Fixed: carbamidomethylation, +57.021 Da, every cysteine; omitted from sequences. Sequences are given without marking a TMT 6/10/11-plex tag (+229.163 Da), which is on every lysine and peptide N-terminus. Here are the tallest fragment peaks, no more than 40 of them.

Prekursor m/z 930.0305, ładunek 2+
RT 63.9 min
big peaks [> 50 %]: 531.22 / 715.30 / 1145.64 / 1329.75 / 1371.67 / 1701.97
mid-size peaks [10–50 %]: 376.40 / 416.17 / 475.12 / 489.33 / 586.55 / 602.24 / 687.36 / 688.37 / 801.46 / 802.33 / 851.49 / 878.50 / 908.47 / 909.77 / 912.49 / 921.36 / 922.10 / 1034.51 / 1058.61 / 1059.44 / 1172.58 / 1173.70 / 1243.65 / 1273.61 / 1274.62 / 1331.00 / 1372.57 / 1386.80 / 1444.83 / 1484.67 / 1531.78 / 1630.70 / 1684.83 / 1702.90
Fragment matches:
m/z 1172.58: y11
m/z 1273.61: y12 +T
m/z 715.30: y14^2+ +GV
m/z 586.55: b4
m/z 687.36: b5 +T
m/z 1684.83: b15
m/z 921.36: parent-H2O^2+
m/z 1173.70: y11 isotope
Potential peptides:
* VTGVTASQALLDEAVR, weak
Precursor neutral mass: 1858.046 Da

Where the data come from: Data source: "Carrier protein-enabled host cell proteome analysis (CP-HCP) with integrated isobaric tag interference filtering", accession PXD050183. The sample under study is from Escherichia coli. The study tests how a high-abundance recombinant protein (BSA) interferes with quantification of E. coli host cell proteins in TMT-multiplexed carrier-proteome experiments. It compares MS2 and MS3 (SPS with real-time search) acquisition methods and introduces an interference detection channel to flag co-isolation and co-fragmentation. Proteins were digested with trypsin. The spectra come from Orbitrap Fusion, and fragmentation was by CID. MS2 resolution: low (0.5 m/z tolerance).